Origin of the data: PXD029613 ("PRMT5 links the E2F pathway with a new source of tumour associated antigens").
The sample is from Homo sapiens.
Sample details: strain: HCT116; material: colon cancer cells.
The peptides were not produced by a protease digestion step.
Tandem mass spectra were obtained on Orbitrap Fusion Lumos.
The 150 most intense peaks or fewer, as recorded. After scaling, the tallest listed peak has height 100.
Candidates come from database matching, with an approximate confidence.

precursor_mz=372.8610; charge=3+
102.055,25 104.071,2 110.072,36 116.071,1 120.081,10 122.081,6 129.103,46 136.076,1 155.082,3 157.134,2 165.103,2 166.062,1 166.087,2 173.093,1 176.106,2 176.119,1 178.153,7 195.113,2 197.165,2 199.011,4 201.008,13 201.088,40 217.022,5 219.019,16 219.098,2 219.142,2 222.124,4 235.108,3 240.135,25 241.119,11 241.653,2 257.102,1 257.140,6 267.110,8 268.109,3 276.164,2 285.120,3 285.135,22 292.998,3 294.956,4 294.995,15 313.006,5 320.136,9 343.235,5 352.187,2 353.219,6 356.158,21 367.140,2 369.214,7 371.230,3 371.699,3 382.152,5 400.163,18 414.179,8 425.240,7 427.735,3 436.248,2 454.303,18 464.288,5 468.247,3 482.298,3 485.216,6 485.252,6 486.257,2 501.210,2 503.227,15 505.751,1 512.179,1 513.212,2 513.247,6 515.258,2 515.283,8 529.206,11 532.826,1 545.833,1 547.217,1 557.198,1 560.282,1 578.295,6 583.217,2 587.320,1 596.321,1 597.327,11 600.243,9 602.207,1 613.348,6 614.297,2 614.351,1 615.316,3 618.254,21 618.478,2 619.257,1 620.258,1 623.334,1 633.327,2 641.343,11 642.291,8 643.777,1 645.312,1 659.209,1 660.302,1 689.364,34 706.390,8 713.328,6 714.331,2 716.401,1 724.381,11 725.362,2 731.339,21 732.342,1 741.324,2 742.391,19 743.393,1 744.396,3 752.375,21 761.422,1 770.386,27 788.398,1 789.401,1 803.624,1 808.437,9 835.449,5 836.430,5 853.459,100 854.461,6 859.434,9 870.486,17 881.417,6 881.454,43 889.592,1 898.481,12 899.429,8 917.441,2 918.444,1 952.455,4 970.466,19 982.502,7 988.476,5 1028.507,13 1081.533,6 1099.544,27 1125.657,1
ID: KEKLDFHEA (0.99)
PTMs: none; Molecular formula: C50H77N13O16; Mass error: +0.0 ppm; Bond coverage: 7 of 8; Observed mass: 1115.561 Da; Residues the ladder does not order: E8-A9
Peak annotations: 102.055 Imm-E; 110.072 Imm-H; 120.081 Imm-F; 201.088 y2-H2O; 219.098 y2; 240.135 b2-H2O; 241.119 b2-NH3; 241.653 b4-NH3++; 356.158 y3; 369.214 b3-NH3; 400.163 int(DFH); 414.179 int(FHE); 482.298 b4-NH3; 485.216 y4-H2O; 486.257 int(EKLD); 503.227 y4; 505.751 b8-NH3++; 513.247 int(LDFH); 529.206 int(DFHE); 597.327 b5-NH3; 600.243 y5-H2O; 618.254 y5; 619.257 y5 isotope; 620.258 y5 2nd isotope; 713.328 y6-H2O; 714.331 y6-H2O isotope; 731.339 y6; 732.342 y6 isotope; 744.396 b6-NH3; 761.422 b6; 859.434 y7; 881.454 b7-NH3; 898.481 b7; 970.466 y8-H2O; 988.476 y8
Likely also present: IEKKFHPDV [z=3] - 371.230 b3; 614.297 y5; 742.391 y6; 870.486 y7